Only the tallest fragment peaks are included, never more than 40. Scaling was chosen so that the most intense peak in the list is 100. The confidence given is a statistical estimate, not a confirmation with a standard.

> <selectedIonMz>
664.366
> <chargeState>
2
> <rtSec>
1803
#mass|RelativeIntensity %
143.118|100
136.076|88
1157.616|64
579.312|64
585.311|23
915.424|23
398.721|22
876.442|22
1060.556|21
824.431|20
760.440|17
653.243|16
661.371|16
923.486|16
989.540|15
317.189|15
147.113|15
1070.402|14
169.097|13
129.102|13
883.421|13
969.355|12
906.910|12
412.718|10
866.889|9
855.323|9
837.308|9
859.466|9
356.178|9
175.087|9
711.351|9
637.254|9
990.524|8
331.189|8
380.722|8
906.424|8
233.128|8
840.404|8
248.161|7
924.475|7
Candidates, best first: {"[+57.0215]-IPAINVNDSVTK": "90%"}
Modifications: carbamidomethylation on the N-terminus
Monoisotopic mass: 1326.7143 Da
Cleavages seen: 5 of 11
Fragment ions: a1 143.118; y11 1157.616; y11++ 579.312; y8 876.442; y10 1060.556; y1 147.113; y1-H2O 129.102; y2 248.161

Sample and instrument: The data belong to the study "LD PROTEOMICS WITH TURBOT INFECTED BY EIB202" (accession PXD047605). The sample derives from Scophthalmus maximus. Recorded for this sample: material: liver lipid droplets; time: 48 hours post-injection; treatment: PBS injection (control). The protease used was trypsin. Fragmentation: HCD; instrument: Q Exactive HF.